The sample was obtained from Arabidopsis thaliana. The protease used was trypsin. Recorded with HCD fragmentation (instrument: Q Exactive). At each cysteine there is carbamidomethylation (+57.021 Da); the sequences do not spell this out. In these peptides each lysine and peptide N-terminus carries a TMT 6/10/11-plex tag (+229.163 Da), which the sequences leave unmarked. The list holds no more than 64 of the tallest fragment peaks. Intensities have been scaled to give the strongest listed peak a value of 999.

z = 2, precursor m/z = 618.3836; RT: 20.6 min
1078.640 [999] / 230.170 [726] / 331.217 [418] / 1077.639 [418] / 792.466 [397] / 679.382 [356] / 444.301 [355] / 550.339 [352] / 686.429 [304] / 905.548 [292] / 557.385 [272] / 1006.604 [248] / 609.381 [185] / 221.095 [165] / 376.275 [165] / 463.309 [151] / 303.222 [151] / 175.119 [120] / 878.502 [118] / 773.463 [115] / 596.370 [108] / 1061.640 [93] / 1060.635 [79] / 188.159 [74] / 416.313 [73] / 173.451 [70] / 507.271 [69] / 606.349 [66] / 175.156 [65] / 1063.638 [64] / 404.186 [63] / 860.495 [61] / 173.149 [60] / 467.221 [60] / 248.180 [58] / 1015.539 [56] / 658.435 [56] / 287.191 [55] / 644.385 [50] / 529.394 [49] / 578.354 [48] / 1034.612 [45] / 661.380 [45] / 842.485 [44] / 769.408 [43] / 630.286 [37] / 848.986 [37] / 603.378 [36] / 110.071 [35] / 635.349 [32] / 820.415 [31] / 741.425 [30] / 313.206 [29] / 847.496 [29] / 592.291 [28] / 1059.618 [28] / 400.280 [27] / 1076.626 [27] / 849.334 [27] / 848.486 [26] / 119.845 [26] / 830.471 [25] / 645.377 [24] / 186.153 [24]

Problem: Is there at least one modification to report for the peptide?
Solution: No, nothing to report.

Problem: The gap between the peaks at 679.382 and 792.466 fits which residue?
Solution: Peak-to-peak difference 113.084; matches leucine or isoleucine (L/I), residue mass 113.084.

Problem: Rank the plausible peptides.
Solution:
  TLLESSK (very high, 99%)

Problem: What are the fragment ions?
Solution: tag ion = 230.170, a1 = 303.222, b1 = 331.217, y1 = 376.275, b2 = 444.301, y2 = 463.309, a3 = 529.394, y3 = 550.339, b3 = 557.385, prec-H2O++ = 609.381, a4 = 658.435, y4 = 679.382, b4 = 686.429, b5 = 773.463, y5 = 792.466, b6-H2O = 842.485, b6 = 860.495, y6 = 905.548

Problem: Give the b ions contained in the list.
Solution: b1, b2, b3, b4, b5 and b6.